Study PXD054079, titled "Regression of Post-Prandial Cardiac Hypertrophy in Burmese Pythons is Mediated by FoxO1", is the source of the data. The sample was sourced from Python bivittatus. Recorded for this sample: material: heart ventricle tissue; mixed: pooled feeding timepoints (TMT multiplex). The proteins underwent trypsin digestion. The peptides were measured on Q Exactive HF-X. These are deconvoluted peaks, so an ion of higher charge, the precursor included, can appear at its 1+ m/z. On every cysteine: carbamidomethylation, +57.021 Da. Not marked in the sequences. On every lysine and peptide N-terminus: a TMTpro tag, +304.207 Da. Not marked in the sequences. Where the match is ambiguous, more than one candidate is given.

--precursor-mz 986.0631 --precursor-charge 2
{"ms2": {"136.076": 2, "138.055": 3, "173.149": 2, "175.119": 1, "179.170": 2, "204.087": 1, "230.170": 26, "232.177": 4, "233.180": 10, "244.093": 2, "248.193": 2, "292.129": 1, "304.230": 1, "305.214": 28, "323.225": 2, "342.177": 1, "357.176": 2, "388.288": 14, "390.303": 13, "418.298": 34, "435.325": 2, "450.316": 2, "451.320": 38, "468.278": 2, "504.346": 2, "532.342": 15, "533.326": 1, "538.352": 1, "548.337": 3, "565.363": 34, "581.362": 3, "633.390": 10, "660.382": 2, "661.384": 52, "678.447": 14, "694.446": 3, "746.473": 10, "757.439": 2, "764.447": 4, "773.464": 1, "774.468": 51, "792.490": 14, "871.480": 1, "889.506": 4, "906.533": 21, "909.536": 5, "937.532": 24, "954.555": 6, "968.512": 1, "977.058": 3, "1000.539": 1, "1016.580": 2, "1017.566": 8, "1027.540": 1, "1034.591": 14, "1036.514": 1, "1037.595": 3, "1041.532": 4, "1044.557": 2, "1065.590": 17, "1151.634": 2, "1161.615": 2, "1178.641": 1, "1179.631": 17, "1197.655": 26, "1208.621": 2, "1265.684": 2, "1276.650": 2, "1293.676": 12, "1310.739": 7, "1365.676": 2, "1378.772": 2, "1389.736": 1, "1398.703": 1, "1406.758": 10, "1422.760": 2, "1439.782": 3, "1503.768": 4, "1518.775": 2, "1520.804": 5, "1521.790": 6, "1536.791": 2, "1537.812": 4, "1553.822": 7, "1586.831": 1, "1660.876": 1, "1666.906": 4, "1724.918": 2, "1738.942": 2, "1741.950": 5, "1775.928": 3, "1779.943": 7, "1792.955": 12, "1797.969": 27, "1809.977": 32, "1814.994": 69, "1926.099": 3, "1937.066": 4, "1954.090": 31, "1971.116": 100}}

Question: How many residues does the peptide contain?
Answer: 11 amino acid residues.

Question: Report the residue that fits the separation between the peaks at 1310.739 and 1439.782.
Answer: Observed difference: 129.043. Matching residue: glutamate (E). Residue mass: 129.043.

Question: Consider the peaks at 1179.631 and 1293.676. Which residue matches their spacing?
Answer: With a residue mass of 114.043, asparagine (N) matches the gap of 114.045.

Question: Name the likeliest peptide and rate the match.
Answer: LNEIYQNNLNK
Posterior probability: 99%

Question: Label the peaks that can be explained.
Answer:
1971.116  prec
661.384  b3
774.468  b4
451.320  y1
418.298  b1
565.363  y2
305.214  whole tag
1197.655  y7
937.532  b5
906.533  y5
1065.590  b6
1179.631  b7
532.342  b2
792.490  y4
678.447  y3
1034.591  y6
390.303  a1
1293.676  b8
746.473  a4
633.390  a3
1406.758  b9
1017.566  y6-NH3
1553.822  y10
1310.739  y8
909.536  a5
1520.804  b10
889.506  y5-NH3
1503.768  b10-NH3
1037.595  a6
977.058  prec-H2O²⁺
548.337  y2-NH3
1439.782  y9
1536.791  y10-NH3
357.176  int NEI
1276.650  b8-NH3
1151.634  a7
1161.615  b7-H2O
757.439  b4-NH3
136.076  Imm-Y
244.093  int NE
1265.684  a8
1378.772  a9
1422.760  y9-NH3
504.346  a2
1389.736  b9-NH3
342.177  int NNL
292.129  int YQ

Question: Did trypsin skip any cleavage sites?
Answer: Zero.

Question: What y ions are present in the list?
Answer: y1, y2, y3, y4, y5, y6, y7, y8, y9 and y10.